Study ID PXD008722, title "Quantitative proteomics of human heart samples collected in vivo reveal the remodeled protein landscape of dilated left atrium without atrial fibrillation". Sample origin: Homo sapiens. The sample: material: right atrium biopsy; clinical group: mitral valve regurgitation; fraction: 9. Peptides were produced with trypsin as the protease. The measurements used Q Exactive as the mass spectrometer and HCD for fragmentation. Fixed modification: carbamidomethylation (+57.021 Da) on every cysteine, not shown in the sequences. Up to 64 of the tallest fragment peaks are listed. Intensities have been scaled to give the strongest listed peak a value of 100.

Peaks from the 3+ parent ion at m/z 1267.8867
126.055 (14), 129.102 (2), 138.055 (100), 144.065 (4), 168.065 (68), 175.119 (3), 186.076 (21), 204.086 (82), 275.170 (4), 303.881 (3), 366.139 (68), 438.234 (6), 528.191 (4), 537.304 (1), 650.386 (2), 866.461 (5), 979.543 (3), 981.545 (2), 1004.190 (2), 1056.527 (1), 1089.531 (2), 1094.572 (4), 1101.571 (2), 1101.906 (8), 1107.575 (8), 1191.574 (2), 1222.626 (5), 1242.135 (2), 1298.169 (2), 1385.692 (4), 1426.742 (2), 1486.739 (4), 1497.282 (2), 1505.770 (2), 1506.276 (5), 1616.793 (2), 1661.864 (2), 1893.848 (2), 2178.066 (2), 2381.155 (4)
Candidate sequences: unidentified